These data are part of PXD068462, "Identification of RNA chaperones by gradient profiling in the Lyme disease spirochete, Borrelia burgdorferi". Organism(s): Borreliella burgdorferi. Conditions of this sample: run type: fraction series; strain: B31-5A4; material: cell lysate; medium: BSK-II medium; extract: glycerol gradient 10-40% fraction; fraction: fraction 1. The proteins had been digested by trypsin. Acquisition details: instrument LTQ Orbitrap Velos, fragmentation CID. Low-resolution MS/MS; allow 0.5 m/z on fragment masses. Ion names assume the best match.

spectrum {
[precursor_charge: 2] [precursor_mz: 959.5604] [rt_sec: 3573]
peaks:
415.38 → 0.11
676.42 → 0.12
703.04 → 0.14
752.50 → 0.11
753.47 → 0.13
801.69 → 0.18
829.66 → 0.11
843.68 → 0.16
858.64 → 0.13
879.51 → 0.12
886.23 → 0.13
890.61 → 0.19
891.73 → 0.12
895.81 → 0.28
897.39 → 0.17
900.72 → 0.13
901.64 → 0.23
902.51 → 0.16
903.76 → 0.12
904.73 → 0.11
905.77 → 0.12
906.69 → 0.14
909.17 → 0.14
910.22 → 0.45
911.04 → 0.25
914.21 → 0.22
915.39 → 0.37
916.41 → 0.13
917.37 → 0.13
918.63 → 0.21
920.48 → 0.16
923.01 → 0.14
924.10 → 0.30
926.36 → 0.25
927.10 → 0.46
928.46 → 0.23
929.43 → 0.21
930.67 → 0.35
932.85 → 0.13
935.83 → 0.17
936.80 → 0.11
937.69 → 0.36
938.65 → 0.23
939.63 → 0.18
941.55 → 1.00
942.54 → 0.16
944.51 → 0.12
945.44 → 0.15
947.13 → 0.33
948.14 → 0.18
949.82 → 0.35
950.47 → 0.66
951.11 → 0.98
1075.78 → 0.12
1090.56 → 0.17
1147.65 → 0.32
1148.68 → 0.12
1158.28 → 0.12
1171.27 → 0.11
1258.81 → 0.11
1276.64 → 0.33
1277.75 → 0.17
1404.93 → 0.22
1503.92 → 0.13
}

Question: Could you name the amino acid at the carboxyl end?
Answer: Lysine, symbol K.

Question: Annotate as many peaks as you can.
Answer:
- 676.42: y6
- 890.61: y8
- 1090.56: y10
- 1147.65: y11
- 1276.64: y12
- 1404.93: y13
- 703.04: y13^2
- 1503.92: y14
- 752.50: y14^2
- 858.64: y16^2
- 909.17: y17^2
- 415.38: b4
- 753.47: b7-18
- 950.47: precursor-18^2
- 891.73: y8 isotope
- 1148.68: y11 isotope
- 1277.75: y12 isotope

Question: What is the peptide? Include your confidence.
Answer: TTLVVKEGTVTLSKNISK
Estimated probability: 0.99
Other possibilities: none close

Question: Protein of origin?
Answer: Outer surface protein A (ospA, P0CL66), residues 176 to 193.

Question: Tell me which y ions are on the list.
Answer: y6, y8, y10, y11, y12, y13, y14, y16 and y17.